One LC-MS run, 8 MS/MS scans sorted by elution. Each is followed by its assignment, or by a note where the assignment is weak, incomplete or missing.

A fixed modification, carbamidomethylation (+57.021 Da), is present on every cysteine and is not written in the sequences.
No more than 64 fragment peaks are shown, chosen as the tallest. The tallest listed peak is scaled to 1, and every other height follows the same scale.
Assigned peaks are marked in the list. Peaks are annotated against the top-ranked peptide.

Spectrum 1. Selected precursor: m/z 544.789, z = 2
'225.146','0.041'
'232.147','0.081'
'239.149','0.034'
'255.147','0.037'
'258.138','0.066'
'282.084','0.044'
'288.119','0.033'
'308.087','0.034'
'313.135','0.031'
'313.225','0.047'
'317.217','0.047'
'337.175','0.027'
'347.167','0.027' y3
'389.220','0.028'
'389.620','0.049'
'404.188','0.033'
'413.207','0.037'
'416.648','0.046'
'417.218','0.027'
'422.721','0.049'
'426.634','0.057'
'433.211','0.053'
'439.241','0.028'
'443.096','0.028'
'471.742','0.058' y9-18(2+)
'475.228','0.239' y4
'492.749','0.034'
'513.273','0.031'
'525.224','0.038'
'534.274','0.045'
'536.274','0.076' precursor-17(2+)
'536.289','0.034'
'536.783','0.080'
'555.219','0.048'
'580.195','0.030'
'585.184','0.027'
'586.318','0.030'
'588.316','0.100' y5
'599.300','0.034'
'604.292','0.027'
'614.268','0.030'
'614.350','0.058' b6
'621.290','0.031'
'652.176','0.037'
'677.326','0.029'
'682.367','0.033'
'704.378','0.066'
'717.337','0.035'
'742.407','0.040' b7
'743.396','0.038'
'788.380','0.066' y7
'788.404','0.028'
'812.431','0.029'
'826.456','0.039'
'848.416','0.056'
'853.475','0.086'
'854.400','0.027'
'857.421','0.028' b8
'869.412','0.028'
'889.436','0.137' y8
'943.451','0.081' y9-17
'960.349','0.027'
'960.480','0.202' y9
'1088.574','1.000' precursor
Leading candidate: KATAELQN[+0.9840]GR - 90%

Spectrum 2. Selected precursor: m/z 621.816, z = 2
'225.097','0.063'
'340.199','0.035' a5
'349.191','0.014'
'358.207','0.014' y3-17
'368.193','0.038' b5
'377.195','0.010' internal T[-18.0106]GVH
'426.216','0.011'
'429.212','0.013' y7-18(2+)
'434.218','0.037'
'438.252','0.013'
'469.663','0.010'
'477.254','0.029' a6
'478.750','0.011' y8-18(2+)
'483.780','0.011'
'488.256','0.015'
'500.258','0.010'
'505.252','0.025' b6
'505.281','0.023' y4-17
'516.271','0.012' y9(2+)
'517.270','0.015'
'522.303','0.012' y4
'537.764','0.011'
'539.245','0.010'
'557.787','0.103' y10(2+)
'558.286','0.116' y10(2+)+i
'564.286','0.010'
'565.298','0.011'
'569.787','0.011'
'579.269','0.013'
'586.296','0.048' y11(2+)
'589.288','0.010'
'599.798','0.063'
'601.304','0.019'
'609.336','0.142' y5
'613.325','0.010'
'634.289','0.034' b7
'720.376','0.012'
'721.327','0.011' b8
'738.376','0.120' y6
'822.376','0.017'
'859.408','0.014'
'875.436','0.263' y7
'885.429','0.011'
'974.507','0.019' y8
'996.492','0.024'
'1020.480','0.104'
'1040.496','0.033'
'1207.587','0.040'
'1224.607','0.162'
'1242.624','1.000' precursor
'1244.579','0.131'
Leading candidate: AGT[-18.0106]GVHESFTVR - 90%

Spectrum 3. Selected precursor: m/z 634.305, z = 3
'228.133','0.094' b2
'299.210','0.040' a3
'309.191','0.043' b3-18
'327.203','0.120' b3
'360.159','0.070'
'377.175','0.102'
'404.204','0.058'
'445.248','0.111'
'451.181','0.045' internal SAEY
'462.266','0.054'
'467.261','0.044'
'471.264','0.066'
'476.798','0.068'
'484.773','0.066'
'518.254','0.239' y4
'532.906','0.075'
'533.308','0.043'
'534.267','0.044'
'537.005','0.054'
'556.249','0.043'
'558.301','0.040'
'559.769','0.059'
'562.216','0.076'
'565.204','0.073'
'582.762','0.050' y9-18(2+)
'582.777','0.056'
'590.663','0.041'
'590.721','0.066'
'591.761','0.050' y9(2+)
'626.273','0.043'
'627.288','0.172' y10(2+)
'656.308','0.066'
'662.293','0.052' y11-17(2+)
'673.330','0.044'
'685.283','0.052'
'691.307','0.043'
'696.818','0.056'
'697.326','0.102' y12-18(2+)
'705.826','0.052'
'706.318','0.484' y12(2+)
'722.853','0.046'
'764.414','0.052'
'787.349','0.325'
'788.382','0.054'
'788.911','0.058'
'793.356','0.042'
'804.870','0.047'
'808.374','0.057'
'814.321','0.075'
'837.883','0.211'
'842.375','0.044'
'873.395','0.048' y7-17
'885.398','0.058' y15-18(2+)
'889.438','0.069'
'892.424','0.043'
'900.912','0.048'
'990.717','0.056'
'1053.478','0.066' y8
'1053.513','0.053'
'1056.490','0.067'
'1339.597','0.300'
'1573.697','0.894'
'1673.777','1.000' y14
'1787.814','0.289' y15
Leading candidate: LNVYASAEYEKN[+0.9840]DEVR - 85%; or LNVYASAEYEKNDEVR via the M+1 peak - 5%

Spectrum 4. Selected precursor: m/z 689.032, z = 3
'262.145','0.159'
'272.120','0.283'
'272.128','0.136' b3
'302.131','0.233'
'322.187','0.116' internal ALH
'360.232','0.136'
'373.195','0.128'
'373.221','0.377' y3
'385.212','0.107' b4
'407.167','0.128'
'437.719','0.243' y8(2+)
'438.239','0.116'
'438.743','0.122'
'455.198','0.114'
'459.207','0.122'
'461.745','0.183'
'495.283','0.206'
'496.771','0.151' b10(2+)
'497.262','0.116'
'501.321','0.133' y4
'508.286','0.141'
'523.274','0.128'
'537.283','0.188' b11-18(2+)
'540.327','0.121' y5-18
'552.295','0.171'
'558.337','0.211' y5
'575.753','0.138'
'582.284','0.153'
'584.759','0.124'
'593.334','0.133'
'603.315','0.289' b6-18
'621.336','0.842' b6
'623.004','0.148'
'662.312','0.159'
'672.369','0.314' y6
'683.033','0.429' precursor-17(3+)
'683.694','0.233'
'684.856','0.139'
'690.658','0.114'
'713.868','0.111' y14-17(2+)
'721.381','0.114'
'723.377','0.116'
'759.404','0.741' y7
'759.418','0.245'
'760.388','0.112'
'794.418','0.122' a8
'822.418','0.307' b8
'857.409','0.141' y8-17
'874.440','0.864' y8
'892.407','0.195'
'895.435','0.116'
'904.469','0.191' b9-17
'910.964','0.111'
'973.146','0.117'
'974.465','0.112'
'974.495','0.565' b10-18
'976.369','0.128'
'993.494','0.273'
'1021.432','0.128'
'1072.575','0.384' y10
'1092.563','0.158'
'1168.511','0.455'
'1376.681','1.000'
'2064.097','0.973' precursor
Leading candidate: EAALHVSNVAVVDSNGKPTR via the M+1 peak - 60%; or EAALHVSN[+0.9840]VAVVDSNGKPTR - 25%

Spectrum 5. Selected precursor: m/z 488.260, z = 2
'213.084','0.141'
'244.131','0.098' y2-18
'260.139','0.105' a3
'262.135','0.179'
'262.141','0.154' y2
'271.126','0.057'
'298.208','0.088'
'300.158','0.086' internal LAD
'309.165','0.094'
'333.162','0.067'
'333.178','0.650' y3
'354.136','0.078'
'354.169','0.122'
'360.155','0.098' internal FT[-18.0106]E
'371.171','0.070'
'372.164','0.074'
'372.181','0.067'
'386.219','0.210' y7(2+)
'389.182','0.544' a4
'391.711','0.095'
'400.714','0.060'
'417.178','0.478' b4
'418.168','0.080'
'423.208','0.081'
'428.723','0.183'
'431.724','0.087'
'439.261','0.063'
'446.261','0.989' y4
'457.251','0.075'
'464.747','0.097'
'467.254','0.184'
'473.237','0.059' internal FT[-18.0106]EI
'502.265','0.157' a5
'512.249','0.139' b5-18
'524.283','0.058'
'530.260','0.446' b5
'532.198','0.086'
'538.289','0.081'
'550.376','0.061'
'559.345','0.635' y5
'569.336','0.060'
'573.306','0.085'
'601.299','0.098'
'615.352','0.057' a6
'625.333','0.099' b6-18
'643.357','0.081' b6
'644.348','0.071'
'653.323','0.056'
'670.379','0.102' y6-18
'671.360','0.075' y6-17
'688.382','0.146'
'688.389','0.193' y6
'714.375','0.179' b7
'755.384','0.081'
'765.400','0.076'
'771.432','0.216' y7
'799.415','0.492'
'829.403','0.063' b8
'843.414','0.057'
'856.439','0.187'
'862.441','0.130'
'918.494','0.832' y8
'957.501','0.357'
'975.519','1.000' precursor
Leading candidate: GFT[-18.0106]EILADK - 90%

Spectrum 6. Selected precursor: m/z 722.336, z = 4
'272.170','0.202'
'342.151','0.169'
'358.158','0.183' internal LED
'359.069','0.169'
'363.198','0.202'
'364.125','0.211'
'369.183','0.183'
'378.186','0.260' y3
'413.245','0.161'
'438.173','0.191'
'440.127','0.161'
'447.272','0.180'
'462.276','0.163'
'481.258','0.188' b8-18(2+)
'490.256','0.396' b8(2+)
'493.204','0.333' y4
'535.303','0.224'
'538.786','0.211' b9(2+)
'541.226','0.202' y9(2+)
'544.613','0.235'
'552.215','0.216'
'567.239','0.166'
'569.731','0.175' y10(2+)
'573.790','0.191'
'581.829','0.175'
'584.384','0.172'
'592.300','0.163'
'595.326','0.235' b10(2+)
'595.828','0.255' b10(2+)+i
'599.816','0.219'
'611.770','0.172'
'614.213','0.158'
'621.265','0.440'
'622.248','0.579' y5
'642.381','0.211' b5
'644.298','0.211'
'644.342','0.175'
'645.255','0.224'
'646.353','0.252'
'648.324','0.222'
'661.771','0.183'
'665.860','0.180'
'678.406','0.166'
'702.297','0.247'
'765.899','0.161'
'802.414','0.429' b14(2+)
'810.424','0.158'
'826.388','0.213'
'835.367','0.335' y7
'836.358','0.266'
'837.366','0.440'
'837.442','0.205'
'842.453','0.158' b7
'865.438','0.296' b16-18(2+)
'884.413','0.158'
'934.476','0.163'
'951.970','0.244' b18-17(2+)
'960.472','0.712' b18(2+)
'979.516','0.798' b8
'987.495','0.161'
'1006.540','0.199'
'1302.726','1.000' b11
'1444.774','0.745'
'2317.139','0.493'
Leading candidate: RLQIMAEHPLLEDGSGGDMNVEDCAK via the M+1 peak - 98%

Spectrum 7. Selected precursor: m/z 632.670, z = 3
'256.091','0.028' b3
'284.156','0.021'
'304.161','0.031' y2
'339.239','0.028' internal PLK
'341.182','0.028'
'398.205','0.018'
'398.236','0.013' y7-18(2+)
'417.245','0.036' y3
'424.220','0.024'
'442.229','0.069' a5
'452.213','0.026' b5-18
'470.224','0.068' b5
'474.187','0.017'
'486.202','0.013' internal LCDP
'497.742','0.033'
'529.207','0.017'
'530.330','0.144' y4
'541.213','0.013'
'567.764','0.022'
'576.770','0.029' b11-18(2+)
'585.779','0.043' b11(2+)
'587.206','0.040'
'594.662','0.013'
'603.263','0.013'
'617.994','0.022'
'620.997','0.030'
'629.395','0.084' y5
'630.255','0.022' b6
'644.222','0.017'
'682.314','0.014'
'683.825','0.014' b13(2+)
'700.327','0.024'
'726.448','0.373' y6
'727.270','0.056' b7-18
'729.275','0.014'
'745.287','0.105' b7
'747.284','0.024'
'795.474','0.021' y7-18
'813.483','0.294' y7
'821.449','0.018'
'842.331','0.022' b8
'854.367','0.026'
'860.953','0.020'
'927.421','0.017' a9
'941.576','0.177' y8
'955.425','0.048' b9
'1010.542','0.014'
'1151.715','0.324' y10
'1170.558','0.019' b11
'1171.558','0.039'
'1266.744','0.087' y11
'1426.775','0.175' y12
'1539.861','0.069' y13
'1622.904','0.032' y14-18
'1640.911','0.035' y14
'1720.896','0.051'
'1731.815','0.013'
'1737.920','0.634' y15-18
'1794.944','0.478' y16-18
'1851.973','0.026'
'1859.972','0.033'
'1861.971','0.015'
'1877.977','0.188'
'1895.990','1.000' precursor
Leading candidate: T[-18.0106]GDTLCDPLKSPVILER - 45%; or TGD[-18.0106]TLCDPLKSPVILER - 25%; or TGDT[-18.0106]LCDPLKSPVILER - 15%

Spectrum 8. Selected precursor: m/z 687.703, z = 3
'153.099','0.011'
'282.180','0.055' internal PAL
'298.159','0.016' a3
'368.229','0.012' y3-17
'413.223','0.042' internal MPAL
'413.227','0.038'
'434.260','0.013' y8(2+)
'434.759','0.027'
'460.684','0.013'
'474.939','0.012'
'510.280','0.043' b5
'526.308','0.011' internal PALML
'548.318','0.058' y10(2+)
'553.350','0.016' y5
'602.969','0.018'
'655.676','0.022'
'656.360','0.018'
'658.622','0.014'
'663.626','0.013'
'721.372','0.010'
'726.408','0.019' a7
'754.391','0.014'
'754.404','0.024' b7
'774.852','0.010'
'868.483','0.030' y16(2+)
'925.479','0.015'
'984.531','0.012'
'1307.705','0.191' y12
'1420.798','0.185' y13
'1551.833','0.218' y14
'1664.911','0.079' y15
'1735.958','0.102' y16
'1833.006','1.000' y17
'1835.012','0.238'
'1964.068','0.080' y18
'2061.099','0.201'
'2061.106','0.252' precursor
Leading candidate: PMPALMLPDLDTGRPAPLR - 99%

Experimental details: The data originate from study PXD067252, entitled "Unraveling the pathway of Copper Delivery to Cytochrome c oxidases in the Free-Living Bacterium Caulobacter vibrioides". Origin (species): Caulobacter vibrioides NA1000. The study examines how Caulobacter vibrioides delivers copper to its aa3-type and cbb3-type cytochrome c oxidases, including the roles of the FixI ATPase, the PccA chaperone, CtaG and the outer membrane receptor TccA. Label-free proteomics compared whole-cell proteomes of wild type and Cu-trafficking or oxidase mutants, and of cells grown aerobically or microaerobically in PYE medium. Recorded for this sample: strain: NA1000; material: whole cells. The protease used was trypsin. Spectra from timsTOF Pro.